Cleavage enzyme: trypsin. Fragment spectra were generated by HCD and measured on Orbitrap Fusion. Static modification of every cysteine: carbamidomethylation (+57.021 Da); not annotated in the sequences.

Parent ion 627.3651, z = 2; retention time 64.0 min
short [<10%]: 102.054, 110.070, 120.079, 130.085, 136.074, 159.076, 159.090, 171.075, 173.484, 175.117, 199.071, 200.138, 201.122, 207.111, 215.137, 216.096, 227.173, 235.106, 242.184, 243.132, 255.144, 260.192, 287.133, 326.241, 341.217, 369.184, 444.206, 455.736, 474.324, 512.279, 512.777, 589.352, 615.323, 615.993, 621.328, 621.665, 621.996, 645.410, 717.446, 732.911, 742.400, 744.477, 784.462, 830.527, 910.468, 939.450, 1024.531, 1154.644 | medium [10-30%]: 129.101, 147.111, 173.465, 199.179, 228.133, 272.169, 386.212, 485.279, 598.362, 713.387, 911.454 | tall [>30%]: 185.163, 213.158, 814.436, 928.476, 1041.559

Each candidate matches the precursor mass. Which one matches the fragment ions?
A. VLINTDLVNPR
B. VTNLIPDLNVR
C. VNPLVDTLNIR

Final answer: A, VLINTDLVNPR. Matched b and y ions by option: 12 for A, 4 for B and 2 for C.

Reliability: 99%
Fragment assignments: 175.117 (y1) | 185.163 (a2) | 199.179 (LI-28 internal) | 200.138 (IN-28 internal) | 213.158 (b2) | 216.096 (NT internal) | 227.173 (LI internal) | 228.133 (IN internal) | 255.144 (y2-17) | 272.169 (y2) | 326.241 (b3) | 341.217 (LIN internal) | 369.184 (y3-17) | 386.212 (y3) | 444.206 (INTD internal) | 455.736 (y8-18(2+)) | 485.279 (y4) | 512.279 (y9-18(2+)) | 512.777 (y9-18(2+)+i) | 598.362 (y5) | 713.387 (y6) | 814.436 (y7) | 910.468 (y8-18) | 911.454 (y8-17) | 928.476 (y8) | 1024.531 (y9-17) | 1041.559 (y9) | 1154.644 (y10)
Further peaks fit a co-eluting peptide: ESAQKFETELKDITLK, 3+, precursor 627.34. Ions: 147.111 (y1) | 260.192 (y2) | 474.324 (y4) | 589.352 (y5) | 717.446 (y6) | 830.527 (y7)